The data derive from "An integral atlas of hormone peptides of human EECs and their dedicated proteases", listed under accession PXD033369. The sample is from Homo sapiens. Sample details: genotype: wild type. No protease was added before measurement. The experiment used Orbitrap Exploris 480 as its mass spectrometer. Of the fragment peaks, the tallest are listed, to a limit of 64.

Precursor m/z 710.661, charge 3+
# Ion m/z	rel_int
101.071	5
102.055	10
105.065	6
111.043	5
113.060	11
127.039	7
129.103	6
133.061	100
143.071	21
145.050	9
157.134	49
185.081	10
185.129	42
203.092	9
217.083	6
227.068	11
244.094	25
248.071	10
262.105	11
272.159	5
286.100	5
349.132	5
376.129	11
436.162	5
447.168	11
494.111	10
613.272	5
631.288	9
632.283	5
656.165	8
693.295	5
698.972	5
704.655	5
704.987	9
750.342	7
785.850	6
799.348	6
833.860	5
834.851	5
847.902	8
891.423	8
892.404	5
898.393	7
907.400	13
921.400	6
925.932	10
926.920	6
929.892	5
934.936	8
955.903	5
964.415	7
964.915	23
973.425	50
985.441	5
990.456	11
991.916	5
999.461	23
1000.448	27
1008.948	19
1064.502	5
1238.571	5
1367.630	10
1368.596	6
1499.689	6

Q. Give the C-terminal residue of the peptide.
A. Residue: asparagine (N).

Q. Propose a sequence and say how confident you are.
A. LASC(+57.02)QAPKTFKSC(+57.02)SQSSEN
Match confidence: 99%

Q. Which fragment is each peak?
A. 133.061 is y1; 262.105 is y2; 349.132 is y3; 436.162 is y4; 1499.689 is y13; 750.342 is y13²⁺; 785.850 is y14²⁺; 929.892 is y16²⁺; 973.425 is y17²⁺; 1008.948 is y18²⁺; 185.129 is b2; 272.159 is b3; 631.288 is b6; 847.902 is b15²⁺; 891.423 is b16²⁺; 934.936 is b17²⁺; 999.461 is b18²⁺; 244.094 is y2-H2O; 693.295 is y12-NH3²⁺; 921.400 is y16-NH3²⁺; 964.415 is y17-H2O²⁺; 964.915 is y17-NH3²⁺; 1000.448 is y18-NH3²⁺; 613.272 is b6-H2O; 925.932 is b17-H2O²⁺; 990.456 is b18-H2O²⁺; 157.134 is a2; 704.655 is p-H2O³⁺; 704.987 is p-NH3³⁺; 217.083 is internal-SE; 248.071 is internal-SC(+57.02); 376.129 is internal-SC(+57.02)Q; 447.168 is internal-ASC(+57.02)Q; 101.071 is imm(Q); 102.055 is imm(E)

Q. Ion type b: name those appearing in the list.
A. b2, b3, b6, b15, b16, b17 and b18.

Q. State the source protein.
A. Mucin-6 (MUC6, Q6W4X9), residues 761 to 779.

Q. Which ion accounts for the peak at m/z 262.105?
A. Peak m/z 262.105 -> y2: the last 2 residues (EN), charge 1+.